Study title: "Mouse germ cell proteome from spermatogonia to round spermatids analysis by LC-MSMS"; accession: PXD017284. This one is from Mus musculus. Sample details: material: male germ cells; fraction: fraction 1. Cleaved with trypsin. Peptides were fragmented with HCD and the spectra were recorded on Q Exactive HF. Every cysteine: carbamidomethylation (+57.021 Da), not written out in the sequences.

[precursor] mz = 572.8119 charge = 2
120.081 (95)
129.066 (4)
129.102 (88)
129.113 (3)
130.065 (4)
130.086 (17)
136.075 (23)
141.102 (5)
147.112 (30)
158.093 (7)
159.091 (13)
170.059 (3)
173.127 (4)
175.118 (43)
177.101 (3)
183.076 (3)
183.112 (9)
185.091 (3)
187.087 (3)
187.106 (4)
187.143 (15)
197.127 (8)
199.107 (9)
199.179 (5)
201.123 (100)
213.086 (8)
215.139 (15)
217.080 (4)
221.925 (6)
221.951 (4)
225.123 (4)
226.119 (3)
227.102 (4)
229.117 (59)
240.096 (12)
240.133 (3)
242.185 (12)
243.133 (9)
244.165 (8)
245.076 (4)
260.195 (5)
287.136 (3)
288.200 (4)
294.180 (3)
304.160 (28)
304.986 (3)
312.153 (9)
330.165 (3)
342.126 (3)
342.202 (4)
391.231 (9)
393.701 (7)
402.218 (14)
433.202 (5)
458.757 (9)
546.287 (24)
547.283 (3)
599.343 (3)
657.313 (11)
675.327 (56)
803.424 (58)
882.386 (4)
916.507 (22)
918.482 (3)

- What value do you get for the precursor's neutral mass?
  A neutral mass of 1143.609 Da follows from (m/z − 1.00728) × 2.

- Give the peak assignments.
  175.118 = y1 | 304.160 = y2 | 433.202 = y3 | 546.287 = y4 | 675.327 = y5 | 803.424 = y6 | 402.218 = y6++ | 916.507 = y7 | 458.757 = y7++ | 229.117 = b2 | 342.202 = b3 | 599.343 = b5 | 158.093 = y1-NH3 | 287.136 = y2-NH3 | 657.313 = y5-H2O | 393.701 = y6-NH3++ | 201.123 = a2 | 215.139 = int(EL-CO) | 225.123 = int(EL-H2O) | 242.185 = int(LK) | 243.133 = int(EL) | 129.113 = imm(R)

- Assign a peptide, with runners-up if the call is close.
  1) DLLKELEER (99%)

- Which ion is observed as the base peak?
  m/z 201.123 is labelled a2, which refers to the first 2 residues (DL), charge 1+, minus CO.

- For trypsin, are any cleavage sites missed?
  Uncut after K4; total 1.

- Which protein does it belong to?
  FYVE, RhoGEF and PH domain-containing protein 6 (Fgd6, Q69ZL1), residues 904 to 912.

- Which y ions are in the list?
  y1, y2, y3, y4, y5, y6 and y7.